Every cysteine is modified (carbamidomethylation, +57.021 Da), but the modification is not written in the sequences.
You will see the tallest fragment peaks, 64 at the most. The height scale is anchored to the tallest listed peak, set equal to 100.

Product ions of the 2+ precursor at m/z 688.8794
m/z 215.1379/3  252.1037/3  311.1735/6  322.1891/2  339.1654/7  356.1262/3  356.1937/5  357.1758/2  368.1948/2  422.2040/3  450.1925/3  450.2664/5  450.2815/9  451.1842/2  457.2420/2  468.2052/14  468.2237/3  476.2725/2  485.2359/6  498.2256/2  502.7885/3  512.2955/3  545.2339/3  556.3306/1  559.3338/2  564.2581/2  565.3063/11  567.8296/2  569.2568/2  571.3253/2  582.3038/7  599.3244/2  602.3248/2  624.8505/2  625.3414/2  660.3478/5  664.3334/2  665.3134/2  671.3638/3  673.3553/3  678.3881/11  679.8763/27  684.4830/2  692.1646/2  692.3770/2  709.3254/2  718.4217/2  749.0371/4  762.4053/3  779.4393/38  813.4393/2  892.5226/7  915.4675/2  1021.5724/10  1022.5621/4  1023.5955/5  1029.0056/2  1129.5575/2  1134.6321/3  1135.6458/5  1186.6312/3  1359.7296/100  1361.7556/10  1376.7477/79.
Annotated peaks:
- y2, 322.1891
- y3, 450.2815
- y4, 565.3063
- y5, 678.3881
- y6, 779.4393
- y7, 892.5226
- y8, 1021.5724
- y9, 1134.6321
- y9++, 567.8296
- y10++, 624.8505
- b3, 356.1937
- b4, 485.2359
- y6-NH3, 762.4053
- b3-NH3, 339.1654
- b4-NH3, 468.2052
- a4, 457.2420
- prec-H2O++, 679.8763
- prec, 1376.7477
- int(NLE), 357.1758
Peptide call: QNLEITLDKFR
Match probability: 0.99
Modifications: none | Calculated mass: 1375.7460 Da | Precursor error: -1.2 ppm | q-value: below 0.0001 | Precursor neutral mass: 1375.744 Da

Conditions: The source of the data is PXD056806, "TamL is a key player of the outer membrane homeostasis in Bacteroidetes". The sample was obtained from Flavobacterium johnsoniae. Sample conditions: medium: CYE medium. The protease here was trypsin. Measurements were performed with timsTOF Pro as the instrument.